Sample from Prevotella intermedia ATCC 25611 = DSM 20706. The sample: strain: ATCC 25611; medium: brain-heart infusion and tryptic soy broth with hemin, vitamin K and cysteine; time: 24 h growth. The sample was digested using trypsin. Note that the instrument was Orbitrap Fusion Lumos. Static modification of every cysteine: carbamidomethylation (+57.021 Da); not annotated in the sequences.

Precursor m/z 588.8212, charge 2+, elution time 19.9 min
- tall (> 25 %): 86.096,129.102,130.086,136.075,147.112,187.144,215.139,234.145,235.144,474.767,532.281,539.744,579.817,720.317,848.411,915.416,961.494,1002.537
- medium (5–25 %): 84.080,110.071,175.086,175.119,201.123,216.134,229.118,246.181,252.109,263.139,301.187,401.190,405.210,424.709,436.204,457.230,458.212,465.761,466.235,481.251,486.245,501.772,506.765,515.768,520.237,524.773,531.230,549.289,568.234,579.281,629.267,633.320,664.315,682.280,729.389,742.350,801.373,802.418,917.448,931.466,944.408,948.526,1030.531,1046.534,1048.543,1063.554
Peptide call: LDSERKW(ox)VK
Confidence: 90%
Mass error: -1.7 ppm
Bond coverage: 5 of 8
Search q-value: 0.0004
Measured neutral mass: 1175.628 Da
Order taken from the database: S3-K6
Marked peaks: y1 (147.112), y2 (246.181), y7 (948.526), y7^2 (474.767), y8 (1063.554), y8^2 (532.281), b2 (229.118), b6 (729.389), b7 (931.466), b7^2 (466.235), b8 (1030.531), b8^2 (515.768), y1-H2O (129.102), y1-NH3 (130.086), y7-H2O^2 (465.761), y8-NH3 (1046.534), b7-H2O^2 (457.230), b8-H2O^2 (506.765), a2 (201.123), a8 (1002.537), precursor-H2O^2 (579.817), immonium K-NH3 (84.080), immonium L/I (86.096)